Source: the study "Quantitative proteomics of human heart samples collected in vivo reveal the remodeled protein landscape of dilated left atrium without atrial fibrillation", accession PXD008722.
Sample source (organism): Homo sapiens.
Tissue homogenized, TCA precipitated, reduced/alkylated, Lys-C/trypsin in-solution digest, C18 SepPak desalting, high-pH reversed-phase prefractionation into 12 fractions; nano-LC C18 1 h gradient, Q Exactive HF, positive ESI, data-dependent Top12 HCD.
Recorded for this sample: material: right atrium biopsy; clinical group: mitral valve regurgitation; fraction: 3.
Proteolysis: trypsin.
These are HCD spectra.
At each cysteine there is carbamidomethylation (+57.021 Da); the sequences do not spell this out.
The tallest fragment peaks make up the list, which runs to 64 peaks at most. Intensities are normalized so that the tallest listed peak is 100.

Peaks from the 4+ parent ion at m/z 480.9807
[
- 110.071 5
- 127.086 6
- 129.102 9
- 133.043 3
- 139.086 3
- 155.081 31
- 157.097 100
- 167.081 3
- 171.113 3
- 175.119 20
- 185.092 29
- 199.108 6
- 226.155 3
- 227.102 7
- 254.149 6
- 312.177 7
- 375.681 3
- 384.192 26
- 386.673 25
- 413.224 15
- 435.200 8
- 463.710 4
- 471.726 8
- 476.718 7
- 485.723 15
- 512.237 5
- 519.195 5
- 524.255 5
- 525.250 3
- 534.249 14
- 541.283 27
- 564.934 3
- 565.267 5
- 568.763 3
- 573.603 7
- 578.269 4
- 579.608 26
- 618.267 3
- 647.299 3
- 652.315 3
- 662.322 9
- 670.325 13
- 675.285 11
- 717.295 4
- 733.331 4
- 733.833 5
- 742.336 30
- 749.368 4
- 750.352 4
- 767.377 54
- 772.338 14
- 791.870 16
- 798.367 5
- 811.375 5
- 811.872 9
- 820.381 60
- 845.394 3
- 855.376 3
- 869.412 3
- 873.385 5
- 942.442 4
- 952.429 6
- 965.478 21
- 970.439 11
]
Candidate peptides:
#1 SPPGVCSRDPTPEQTHR	0.99
Theoretical neutral mass: 1919.8908 Da | Mass error: +1.5 ppm | Bonds covered: 12 of 16 | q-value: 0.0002 | Protein match: Alpha-2-antiplasmin (SERPINF2, P08697) | Measured neutral mass: 1919.894 Da | Order not fixed by the main ion series: S1-P2, S7-D9, P10-T11
Peak identities:
[
- 110.071 5 (imm. H)
- 127.086 6 (int. PG-CO)
- 129.102 9 (unassigned)
- 133.043 3 (imm. C(cam))
- 139.086 3 (unassigned)
- 155.081 31 (int. PG)
- 157.097 100 (a2)
- 167.081 3 (b2-H2O)
- 171.113 3 (int. PT-CO)
- 175.119 20 (y1)
- 185.092 29 (b2)
- 199.108 6 (int. PT)
- 226.155 3 (unassigned)
- 227.102 7 (int. PE)
- 254.149 6 (a3)
- 312.177 7 (y2)
- 375.681 3 (y6-NH3++)
- 384.192 26 (y6++)
- 386.673 25 (unassigned)
- 413.224 15 (y3)
- 435.200 8 (unassigned)
- 463.710 4 (unassigned)
- 471.726 8 (unassigned)
- 476.718 7 (p-NH3++++)
- 485.723 15 (unassigned)
- 512.237 5 (unassigned)
- 519.195 5 (int. CSRD)
- 524.255 5 (y4-NH3)
- 525.250 3 (unassigned)
- 534.249 14 (unassigned)
- 541.283 27 (y4)
- 564.934 3 (unassigned)
- 565.267 5 (unassigned)
- 568.763 3 (b11-H2O++)
- 573.603 7 (unassigned)
- 578.269 4 (unassigned)
- 579.608 26 (y15+++)
- 618.267 3 (unassigned)
- 647.299 3 (unassigned)
- 652.315 3 (y5-H2O)
- 662.322 9 (y11++)
- 670.325 13 (y5)
- 675.285 11 (unassigned)
- 717.295 4 (unassigned)
- 733.331 4 (y12-H2O++)
- 733.833 5 (y12-H2O++ isotope)
- 742.336 30 (y12++)
- 749.368 4 (y6-H2O)
- 750.352 4 (y6-NH3)
- 767.377 54 (y6)
- 772.338 14 (unassigned)
- 791.870 16 (y13++)
- 798.367 5 (unassigned)
- 811.375 5 (y14-H2O++)
- 811.872 9 (y14-NH3++)
- 820.381 60 (y14++)
- 845.394 3 (unassigned)
- 855.376 3 (unassigned)
- 869.412 3 (unassigned)
- 873.385 5 (unassigned)
- 942.442 4 (unassigned)
- 952.429 6 (unassigned)
- 965.478 21 (y8)
- 970.439 11 (unassigned)
]